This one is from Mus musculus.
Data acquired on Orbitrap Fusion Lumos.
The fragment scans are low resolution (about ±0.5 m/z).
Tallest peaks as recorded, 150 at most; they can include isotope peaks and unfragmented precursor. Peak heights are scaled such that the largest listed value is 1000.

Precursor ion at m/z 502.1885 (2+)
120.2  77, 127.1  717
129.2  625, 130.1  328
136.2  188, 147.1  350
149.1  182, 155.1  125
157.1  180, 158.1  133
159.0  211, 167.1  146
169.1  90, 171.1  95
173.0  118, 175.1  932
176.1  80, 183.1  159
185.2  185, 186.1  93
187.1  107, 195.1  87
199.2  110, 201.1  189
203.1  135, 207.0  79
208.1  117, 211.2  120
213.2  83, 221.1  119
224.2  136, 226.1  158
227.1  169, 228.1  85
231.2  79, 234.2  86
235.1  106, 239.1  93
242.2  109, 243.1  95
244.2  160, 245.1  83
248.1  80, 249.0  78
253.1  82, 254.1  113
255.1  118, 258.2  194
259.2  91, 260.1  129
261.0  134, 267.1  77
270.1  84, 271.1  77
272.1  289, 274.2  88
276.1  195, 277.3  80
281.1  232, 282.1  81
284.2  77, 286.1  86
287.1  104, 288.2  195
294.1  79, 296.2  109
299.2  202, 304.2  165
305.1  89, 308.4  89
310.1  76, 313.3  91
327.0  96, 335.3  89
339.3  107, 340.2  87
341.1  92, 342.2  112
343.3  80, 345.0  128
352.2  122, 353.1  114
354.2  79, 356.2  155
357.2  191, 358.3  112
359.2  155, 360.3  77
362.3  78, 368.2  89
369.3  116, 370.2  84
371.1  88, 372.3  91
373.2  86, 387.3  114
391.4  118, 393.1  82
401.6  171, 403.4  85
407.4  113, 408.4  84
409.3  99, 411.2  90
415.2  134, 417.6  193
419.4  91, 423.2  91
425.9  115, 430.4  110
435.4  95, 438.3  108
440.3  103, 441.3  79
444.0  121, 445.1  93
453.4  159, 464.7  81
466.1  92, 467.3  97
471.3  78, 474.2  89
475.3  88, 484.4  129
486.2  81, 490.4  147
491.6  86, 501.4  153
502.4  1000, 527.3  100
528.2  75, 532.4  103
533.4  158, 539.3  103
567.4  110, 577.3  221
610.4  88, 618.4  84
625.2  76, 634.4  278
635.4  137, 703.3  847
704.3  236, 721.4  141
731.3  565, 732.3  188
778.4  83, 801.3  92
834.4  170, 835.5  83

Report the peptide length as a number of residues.
Length: 8 residues.

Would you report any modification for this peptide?
Yes. To report: phosphorylation on S3.

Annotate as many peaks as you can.
304.2 -> y2, 490.4 -> y3, 577.3 -> y4, 634.4 -> y5, 801.3 -> y6, 203.1 -> b2, 703.3 -> y6-H3PO4, 834.4 -> y7-H3PO4, 185.2 -> b2-H2O, 272.1 -> b3-H3PO4, 731.3 -> b7-H3PO4, 342.2 -> a3, 175.1 -> y1 or a2, 159.0 -> imm. W, 635.4 -> y5 13C, 704.3 -> y6-H3PO4 13C, 732.3 -> b7-H3PO4 13C, 835.5 -> y7-H3PO4 13C

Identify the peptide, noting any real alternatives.
AMS[Phospho]GSWER [almost certain]

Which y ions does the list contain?
y2, y3, y4, y5 and y6.

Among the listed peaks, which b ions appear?
b2.